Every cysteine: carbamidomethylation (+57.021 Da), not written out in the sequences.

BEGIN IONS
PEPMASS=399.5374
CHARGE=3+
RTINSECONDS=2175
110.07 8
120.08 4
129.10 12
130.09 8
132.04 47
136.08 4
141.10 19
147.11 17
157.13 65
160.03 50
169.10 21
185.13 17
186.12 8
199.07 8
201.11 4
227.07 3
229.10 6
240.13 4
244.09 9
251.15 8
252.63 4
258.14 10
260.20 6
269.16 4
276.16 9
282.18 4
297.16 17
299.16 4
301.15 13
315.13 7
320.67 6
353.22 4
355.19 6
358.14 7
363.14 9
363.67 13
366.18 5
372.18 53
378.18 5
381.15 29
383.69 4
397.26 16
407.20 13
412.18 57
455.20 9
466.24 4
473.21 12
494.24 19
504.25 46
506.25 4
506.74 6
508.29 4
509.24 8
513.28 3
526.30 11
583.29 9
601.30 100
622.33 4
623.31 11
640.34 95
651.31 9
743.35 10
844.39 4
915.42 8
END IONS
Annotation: y1 +K (147.11), y2 +E (276.16), y3 +M (407.20), y4 +P (504.25), y4^2+ (252.63), y5 +P (601.30), y5^2+ (301.15), y7 +QD (844.39), y8 +A (915.42), y9^2+ +P (506.74), b2 +AL (185.13), b3 +P (282.18), b4 +A (353.22), y1-H2O (129.10), y1-NH3 (130.09), y2-H2O (258.14), y5-H2O (583.29), a2 (157.13), internal PAQ (297.16), internal AQD (315.13), internal PME (358.14), internal PAQD (412.18), internal PPME (455.20), internal PAQDP (509.24)
Proposed peptides:
1) ALPAQDPPMEK: 99%
Modified residues: none | Elemental formula: C52H85N13O17S | Explained intensity: 45% | Bond coverage: 8 of 10 | Protein match: Heat shock protein beta-7 (HSPB7, Q9UBY9) | Measured neutral mass: 1195.590 Da

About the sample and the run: Organism: Homo sapiens. Proteolysis was carried out with trypsin. Frag. method: HCD.